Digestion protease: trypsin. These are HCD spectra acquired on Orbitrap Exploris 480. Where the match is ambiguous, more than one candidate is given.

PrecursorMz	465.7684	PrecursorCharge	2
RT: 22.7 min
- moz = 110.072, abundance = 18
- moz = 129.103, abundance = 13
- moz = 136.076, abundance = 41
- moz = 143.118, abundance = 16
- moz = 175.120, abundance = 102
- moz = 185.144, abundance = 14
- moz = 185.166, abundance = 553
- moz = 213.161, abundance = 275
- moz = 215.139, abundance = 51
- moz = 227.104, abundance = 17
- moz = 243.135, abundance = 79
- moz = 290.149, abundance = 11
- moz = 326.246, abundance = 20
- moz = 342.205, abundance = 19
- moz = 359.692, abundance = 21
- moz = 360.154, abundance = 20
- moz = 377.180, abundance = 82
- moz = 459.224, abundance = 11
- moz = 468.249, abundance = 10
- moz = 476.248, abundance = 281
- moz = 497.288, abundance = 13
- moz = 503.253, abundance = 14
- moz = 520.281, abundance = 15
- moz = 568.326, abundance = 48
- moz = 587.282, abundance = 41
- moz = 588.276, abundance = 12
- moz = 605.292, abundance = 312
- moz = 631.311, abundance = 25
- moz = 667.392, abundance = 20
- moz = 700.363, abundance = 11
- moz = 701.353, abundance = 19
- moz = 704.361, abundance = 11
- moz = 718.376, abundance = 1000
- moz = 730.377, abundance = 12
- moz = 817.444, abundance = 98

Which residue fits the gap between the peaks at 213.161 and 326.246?
The residue matching the gap of 113.085 is leucine or isoleucine (L/I), residue mass 113.084.

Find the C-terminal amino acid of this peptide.
Residue: arginine (R).

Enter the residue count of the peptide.
The peptide is 8 residues long.

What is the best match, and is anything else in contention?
{"LVLEVSDR": "very high, 99%"}

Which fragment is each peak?
175.120 -> y1; 185.166 -> a2; 213.161 -> b2; 215.139 -> LE-CO internal; 243.135 -> LE internal; 290.149 -> y2; 326.246 -> b3; 342.205 -> VLE internal; 359.692 -> y6²⁺; 360.154 -> y3-NH3; 377.180 -> y3; 459.224 -> y4-NH3; 476.248 -> y4; 587.282 -> y5-H2O; 605.292 -> y5; 700.363 -> y6-H2O; 701.353 -> y6-NH3; 718.376 -> y6; 817.444 -> y7
Likely also present: YPEIQVVAVNHK [z=3] - 497.288 -> y4; 503.253 -> b4; 568.326 -> y5; 631.311 -> b5; 667.392 -> y6; 730.377 -> b6